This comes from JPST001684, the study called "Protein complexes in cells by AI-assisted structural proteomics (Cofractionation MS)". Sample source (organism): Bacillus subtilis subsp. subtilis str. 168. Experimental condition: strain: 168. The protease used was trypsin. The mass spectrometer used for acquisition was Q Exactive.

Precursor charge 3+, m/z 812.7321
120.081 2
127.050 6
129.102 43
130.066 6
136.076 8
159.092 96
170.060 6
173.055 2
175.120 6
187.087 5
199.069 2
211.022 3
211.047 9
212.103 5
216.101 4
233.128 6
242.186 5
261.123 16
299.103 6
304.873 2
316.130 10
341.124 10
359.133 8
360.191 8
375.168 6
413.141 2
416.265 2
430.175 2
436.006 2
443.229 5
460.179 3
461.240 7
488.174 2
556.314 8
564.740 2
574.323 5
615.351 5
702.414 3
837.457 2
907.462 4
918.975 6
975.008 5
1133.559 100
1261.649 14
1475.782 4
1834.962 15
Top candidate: GDWENPYVTLKPEYEAQQIR
Confidence in the match: high, 99%
Modifications: none | Precursor error: -0.5 ppm | Backbone bonds with an ion: 11 of 19 | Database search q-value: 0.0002 | Source protein: Isoleucine--tRNA ligase (ileS, Q45477) | Residues: 147-166 | Taxon: Bacillus subtilis | Residues the ladder does not order: G1-D2, P6-V8, T9-L10, P12-E13, Y14-E15, A16-Q17, Q18-I19
Interpreted peaks: 136.076 imm Y, 159.092 imm W, 173.055 b2, 175.120 y1, 212.103 int NP, 233.128 int PY-CO, 242.186 int LK, 261.123 int PY, 316.130 int WE, 341.124 b3-H2O, 359.133 b3, 360.191 int PYV, 375.168 int NPY, 416.265 y3, 460.179 a4, 461.240 int PYVT, 488.174 b4, 574.323 int PYVTL, 615.351 y5, 702.414 int PYVTLK, 907.462 y7, 975.008 y16^2+, 1133.559 y9, 1261.649 y10, 1475.782 y12, 1834.962 y15